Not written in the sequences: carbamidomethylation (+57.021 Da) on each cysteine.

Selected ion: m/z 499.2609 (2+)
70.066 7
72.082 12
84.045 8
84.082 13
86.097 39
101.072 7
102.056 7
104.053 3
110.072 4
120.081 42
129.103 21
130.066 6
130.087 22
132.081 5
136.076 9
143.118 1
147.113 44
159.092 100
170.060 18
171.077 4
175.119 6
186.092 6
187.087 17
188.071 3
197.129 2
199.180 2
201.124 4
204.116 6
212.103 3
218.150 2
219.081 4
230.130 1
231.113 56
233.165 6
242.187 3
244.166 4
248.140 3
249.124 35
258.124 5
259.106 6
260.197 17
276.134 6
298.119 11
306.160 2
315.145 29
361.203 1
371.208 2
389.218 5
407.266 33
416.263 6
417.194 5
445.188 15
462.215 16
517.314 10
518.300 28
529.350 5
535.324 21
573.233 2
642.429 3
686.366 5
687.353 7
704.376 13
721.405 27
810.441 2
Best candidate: EFWQFLK
Confidence: 98%
Alternative assignments: none
Elemental formula: C51H68N10O11 | Precursor mass error: +0.3 ppm | From protein: Uncharacterized protein (SMACR_06020, A0A8S8ZFK3) | Protein positions: 145-151 | Taxon: Sordaria macrospora
Peak identities: 159.092: W immonium; 147.113: y1; 120.081: F immonium; 86.097: L/I immonium; 249.124: a2; 407.266: y3; 315.145: internal WQ; 518.300: y4-NH3; 721.405: y5; 130.087: y1-NH3; 535.324: y4; 129.103: y1-H2O; 260.197: y2; 462.215: internal FWQ; 445.188: b3-H2O; 84.082: K-NH3 immonium; 704.376: y5-NH3; 517.314: y4-H2O; 84.045: E-H2O immonium; 102.056: a1; 101.072: Q immonium; 276.134: internal QF; 259.106: b2-H2O; 389.218: internal QFL; 242.187: y2-H2O; 248.140: internal QF-CO; 361.203: y5 2+

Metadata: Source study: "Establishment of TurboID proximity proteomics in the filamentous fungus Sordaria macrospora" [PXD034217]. Sample origin: Sordaria macrospora. Sample conditions: material: mycelium; medium: Sordaria Westergaard's medium with 50 nM biotin and 40 mg/L arginine; time: 4 days growth; treatment: biotin boost 10 µM, 30 min; extract: biotin affinity purification (Strep-Tactin). Digestion: trypsin. What were the spectra measured on? Q Exactive HF. Note that fragments of known charge are reported as if singly charged.